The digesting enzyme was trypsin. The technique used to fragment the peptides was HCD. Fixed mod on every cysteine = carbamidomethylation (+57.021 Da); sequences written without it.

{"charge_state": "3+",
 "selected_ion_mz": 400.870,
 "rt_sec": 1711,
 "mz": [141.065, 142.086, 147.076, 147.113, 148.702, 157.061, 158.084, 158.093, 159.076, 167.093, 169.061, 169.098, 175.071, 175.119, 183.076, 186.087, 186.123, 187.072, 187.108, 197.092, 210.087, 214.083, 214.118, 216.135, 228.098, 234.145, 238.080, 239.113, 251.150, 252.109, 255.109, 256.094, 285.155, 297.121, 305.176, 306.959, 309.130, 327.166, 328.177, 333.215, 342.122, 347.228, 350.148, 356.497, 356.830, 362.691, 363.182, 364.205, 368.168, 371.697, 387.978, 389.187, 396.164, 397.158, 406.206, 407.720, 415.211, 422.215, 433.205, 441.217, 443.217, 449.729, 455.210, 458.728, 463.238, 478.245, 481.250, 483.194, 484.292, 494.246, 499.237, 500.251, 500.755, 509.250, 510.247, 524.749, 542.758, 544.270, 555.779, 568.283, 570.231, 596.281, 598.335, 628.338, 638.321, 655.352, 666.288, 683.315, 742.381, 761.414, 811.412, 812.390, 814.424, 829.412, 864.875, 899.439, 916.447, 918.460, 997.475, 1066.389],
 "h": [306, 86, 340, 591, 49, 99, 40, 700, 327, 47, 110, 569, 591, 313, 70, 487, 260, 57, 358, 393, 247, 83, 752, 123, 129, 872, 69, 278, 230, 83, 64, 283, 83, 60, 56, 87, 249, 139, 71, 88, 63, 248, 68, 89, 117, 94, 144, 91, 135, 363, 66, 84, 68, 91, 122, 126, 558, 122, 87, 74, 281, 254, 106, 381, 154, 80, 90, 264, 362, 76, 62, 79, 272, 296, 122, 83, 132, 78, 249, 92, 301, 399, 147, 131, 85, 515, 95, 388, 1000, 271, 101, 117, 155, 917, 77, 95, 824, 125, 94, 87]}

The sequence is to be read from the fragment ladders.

Precursor (3+) at m/z 400.870: neutral mass 1199.588 Da.

The y-ion series, read from the C-terminus, with a start of 19.018 (water plus a proton):
y1 147.113: +128.095 = K
y2 234.145: +87.032 = S
y3 347.228: +113.083 = L/I
y4 484.292: +137.064 = H
y5 598.335: +114.043 = N
y6 655.352: +57.017 = G
y7 742.381: +87.029 = S
y8 829.412: +87.031 = S
y9 916.447: +87.035 = S
MH+ minus the last y ion: 284.15 = perhaps Q + R (order unknown)

b ladder, starting at 1.007 for a proton, read from the N-terminus:
b2 214.118: +213.111 = perhaps G + R, or N + V (order unknown)
b3 285.155: +71.037 = A

So far the sequence reads {213.111}ASSSGNHLSK, with masses in place of the unread parts. Any L could be I.

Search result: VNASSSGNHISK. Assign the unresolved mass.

- VN: calculated 213.111, observed 213.111
Calculated mass 1199.589 Da; observed 1199.588 Da.

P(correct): 99%
Annotated peaks: 147.113 = y1, 234.145 = y2, 347.228 = y3, 484.292 = y4, 598.335 = y5, 655.352 = y6, 328.177 = y6++, 742.381 = y7, 371.697 = y7++, 829.412 = y8, 415.211 = y8++, 916.447 = y9, 458.728 = y9++, 494.246 = y10++, 214.118 = b2, 285.155 = b3, 216.135 = y2-H2O, 638.321 = y6-NH3, 362.691 = y7-H2O++, 363.182 = y7-NH3++, 811.412 = y8-H2O, 812.390 = y8-NH3, 406.206 = y8-H2O++, 542.758 = y11-NH3++, 197.092 = b2-NH3, 186.123 = a2, 141.065 = int AS-H2O, 147.076 = int SS-CO, 157.061 = int SS-H2O, 158.093 = int NA-CO, 159.076 = int AS, 175.071 = int SS, 186.087 = int NA, 251.150 = int HI, 252.109 = int NH, 309.130 = int GNH, 396.164 = int SGNH, 422.215 = int GNHI